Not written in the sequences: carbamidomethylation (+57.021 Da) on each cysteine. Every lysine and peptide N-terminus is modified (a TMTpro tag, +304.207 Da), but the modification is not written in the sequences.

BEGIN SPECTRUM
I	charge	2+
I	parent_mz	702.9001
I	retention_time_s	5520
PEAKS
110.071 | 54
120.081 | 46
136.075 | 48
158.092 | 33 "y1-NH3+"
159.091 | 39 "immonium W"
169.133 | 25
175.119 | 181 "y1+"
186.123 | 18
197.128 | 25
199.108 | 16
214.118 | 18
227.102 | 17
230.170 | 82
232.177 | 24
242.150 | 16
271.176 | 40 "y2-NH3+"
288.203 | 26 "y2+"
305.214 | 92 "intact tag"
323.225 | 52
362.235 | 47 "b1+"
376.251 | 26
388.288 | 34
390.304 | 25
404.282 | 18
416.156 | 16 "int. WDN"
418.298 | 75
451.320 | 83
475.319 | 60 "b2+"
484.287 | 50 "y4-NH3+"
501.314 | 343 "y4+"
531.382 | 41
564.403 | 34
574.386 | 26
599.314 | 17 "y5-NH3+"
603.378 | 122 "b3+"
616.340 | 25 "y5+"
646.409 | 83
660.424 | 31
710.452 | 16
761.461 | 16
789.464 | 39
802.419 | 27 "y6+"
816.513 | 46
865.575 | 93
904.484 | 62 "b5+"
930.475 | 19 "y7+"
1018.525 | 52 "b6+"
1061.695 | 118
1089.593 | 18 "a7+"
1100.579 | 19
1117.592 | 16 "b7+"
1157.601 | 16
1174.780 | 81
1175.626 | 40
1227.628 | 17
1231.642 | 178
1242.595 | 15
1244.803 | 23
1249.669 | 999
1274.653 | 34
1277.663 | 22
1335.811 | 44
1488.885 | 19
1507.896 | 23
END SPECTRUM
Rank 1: GLQWDNVLR
Reliability: 99%
Formula: C57[13C]7H102N16[15N]2O17 | Monoisotopic mass: 1403.7846 Da | Precursor error: +0.8 ppm | Bonds covered: 8 of 8 | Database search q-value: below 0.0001 | Protein's organism: Mus musculus | Neutral mass: 1403.786 Da | Residues whose order the peaks leave open: none

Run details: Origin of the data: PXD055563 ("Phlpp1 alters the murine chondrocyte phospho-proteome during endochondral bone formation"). This one is from Mus musculus. Sample details: material: chondrocytes; extract: total protein (unenriched); fraction: 09. Protease: trypsin. Mass spectrometer: Orbitrap Fusion Lumos.